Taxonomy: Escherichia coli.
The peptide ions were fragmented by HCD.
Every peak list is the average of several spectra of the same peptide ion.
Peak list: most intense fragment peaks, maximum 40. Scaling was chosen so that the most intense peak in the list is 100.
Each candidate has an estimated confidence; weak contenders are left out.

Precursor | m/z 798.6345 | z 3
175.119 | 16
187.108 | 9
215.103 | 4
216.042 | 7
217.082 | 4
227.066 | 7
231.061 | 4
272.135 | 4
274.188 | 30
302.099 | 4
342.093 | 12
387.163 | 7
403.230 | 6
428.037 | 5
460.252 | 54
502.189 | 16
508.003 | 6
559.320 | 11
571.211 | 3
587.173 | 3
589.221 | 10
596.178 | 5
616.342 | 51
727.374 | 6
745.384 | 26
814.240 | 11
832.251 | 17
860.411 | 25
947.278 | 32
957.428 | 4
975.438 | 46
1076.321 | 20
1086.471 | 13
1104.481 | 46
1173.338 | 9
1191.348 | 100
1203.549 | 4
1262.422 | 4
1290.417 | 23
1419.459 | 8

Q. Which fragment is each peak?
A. 175.119 is y1, 187.108 is internal DV-28, 215.103 is internal DV, 216.042 is immonium Y(ph), 231.061 is internal DD, 272.135 is b2, 274.188 is y2, 302.099 is internal DEG, 387.163 is b3, 403.230 is y3, 460.252 is y4, 502.189 is b4, 559.320 is y5, 571.211 is b5-18, 587.173 is b9-18^2+, 589.221 is b5, 596.178 is b9^2+, 616.342 is y6, 727.374 is y7-18, 745.384 is y7, 814.240 is b6-18, 832.251 is b6, 860.411 is y8, 947.278 is b7, 957.428 is y9-18, 975.438 is y9, 1076.321 is b8, 1086.471 is y10-18, 1104.481 is y10, 1173.338 is b9-18, 1191.348 is b9, 1203.549 is y11, 1262.422 is a10, 1290.417 is b10, 1419.459 is b11

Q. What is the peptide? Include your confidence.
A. RDDDSY(+79.97)DEDVEDDEGVGEVR, probability 99%

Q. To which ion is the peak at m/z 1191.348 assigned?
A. m/z 1191.348 is assigned as b9, that is, the first 9 residues (RDDDSYDED), charge 1+.